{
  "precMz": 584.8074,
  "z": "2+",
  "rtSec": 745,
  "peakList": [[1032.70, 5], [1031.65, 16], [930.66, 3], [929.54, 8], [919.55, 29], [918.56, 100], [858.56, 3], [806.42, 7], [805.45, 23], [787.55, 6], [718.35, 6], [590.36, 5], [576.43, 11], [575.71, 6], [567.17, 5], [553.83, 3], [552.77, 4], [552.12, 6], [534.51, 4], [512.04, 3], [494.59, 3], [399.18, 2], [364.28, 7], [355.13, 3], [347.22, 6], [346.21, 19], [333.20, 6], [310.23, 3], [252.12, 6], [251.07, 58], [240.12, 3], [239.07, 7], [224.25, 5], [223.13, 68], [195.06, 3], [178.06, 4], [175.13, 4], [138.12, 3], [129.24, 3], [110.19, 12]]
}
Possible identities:
1) HILSQGAEGTR (confidence 99%)
Mods: none
Chemical formula: C48H81N17O17
Monoisotopic mass: 1167.5996 Da
Precursor error: +0.5 ppm
Cleavages seen: 7 of 10
Neutral mass: 1167.600 Da
Peak labels: 175.13 = y1, 223.13 = a2, 251.07 = b2, 333.20 = y3, 346.21 = b3-18, 364.28 = b3, 590.36 = y6, 718.35 = y7, 787.55 = y8-18, 805.45 = y8, 806.42 = y8 iso1, 918.56 = y9, 919.55 = y9 iso1, 1031.65 = y10, 1032.70 = y10 iso1

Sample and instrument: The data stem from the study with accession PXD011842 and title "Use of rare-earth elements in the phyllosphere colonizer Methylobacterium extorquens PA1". The sample analysed here came from Methylorubrum extorquens PA1. Experimental condition: strain: PA1; material: bacterial cells. Proteins were cut into peptides with trypsin. Instrument: Orbitrap Fusion, HCD. Low-resolution MS/MS; allow 0.5 m/z on fragment masses.